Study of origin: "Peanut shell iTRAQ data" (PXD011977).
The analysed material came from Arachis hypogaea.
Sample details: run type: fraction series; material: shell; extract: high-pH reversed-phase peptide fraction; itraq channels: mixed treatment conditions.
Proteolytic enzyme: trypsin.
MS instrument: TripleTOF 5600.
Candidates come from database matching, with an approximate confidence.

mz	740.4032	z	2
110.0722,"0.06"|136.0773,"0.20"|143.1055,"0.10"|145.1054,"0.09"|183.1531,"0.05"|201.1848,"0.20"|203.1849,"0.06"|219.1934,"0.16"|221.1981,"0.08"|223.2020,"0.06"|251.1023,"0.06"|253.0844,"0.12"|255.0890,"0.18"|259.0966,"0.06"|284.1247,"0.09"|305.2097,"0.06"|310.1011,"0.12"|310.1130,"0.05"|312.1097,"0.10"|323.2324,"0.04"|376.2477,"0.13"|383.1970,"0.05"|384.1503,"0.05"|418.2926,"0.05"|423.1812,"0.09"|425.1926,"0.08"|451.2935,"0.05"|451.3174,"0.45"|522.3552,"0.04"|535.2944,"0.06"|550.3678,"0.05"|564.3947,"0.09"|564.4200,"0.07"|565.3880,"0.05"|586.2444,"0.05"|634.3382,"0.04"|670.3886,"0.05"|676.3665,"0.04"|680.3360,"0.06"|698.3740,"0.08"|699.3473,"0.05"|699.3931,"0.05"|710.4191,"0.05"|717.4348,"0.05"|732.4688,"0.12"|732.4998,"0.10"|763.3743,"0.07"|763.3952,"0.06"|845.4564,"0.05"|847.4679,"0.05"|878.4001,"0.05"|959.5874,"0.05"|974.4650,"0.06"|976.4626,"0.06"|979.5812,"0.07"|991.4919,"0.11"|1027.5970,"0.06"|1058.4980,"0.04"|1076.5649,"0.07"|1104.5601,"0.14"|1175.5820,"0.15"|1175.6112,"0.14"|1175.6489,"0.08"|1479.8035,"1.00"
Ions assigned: 305.21 -> intact tag, 376.25 -> b1, 634.34 -> y6, 717.43 -> b4, 763.37 -> y7, 878.40 -> y8, 959.59 -> b6, 974.47 -> y9-17, 991.49 -> y9, 1104.56 -> y10, 1479.80 -> prec
Likeliest peptide: [iTRAQ8plex]-ALLDELMGSAR
Confidence: 90%
Could also be: none
Modified residues: an iTRAQ 8-plex tag on the N-terminus
Formula: C56[13C]7H110N17[15N]O20S
Precursor error: -10.2 ppm
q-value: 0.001
Protein: Luc7-like protein (Ahy_B03g067536, A0A445A7D7)
Protein's organism: Arachis hypogaea